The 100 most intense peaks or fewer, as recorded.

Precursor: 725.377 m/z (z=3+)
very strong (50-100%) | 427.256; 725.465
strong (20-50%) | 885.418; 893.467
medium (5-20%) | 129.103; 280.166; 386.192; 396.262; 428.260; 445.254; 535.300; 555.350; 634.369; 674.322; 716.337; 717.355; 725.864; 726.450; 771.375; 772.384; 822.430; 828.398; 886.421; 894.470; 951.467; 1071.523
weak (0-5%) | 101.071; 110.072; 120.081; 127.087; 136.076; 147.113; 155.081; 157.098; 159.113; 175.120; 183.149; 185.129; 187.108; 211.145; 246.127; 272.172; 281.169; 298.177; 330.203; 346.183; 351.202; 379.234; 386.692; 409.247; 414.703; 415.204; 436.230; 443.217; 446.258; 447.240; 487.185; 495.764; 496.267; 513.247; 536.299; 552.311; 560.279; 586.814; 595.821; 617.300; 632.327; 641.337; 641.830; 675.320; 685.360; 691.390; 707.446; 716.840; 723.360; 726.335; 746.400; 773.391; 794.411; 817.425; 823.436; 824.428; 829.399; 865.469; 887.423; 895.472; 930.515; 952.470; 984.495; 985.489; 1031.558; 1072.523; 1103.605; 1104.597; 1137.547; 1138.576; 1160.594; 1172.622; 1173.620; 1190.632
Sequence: VAQHVVGMAPLSVGGPGGDVGGGR
Conf.: 99%
Molecular formula: C92H152N30O29S; Cleavages seen: 18 of 23; Organism: Gallus gallus; Observed mass: 2173.109 Da
Explained peaks: 175.12 -> y1+; 346.18 -> y4+; 445.25 -> y5+; 560.28 -> y6+; 617.30 -> y7+; 674.32 -> y8+; 771.38 -> y9+; 386.19 -> y9++; 828.40 -> y10+; 414.70 -> y10++; 885.42 -> y11+; 443.22 -> y11++; 984.50 -> y12+; 1071.52 -> y13+; 641.34 -> y15++; 436.23 -> b4+; 535.30 -> b5+; 634.37 -> b6+; 691.39 -> b7+; 822.43 -> b8+; 893.47 -> b9+; 447.24 -> b9++; 495.76 -> b10++; 1103.61 -> b11+; 552.31 -> b11++; 1190.63 -> b12+; 595.82 -> b12++; 632.33 -> y15-H2O++; 1172.62 -> b12-H2O+; 586.81 -> b12-H2O++; 865.47 -> a9+; 127.09 -> int. GP-CO; 129.10 -> int. VG-CO; 155.08 -> int. GP; 157.10 -> int. VG; 159.11 -> int. SV-CO; 183.15 -> int. PL-CO; 187.11 -> int. SV; 211.15 -> int. PL; 280.17 -> int. PLS-H2O; 298.18 -> int. PLS; 101.07 -> immonium Q; 110.07 -> immonium H; 281.17 -> int. PLS-H2O 13C; 386.69 -> y9++ 13C; 415.20 -> y10++ 13C; 446.26 -> y5+ 13C; 496.27 -> b10++ 13C; 536.30 -> b5+ 13C; 675.32 -> y8+ 13C; 772.38 -> y9+ 13C; 773.39 -> y9+ 13C2; 823.44 -> b8+ 13C; 829.40 -> y10+ 13C; 886.42 -> y11+ 13C; 887.42 -> y11+ 13C2; 894.47 -> b9+ 13C; 895.47 -> b9+ 13C2; 1072.52 -> y13+ 13C; 1173.62 -> b12-H2O+ 13C
Looks chimeric with: QYETLAEM[+15.9949]VVPR (2+), giving 272.17 -> y2+; 817.43 -> y7+; 930.52 -> y8+; 1031.56 -> y9+; 1160.59 -> y10+

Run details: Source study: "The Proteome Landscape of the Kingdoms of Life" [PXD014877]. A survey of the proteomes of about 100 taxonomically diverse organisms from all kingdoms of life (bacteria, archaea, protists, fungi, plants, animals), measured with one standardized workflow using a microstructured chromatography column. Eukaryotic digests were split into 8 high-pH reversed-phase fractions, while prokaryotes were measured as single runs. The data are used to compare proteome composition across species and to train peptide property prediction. The digesting enzyme was trypsin. Fragmentation: HCD; instrument: Q Exactive.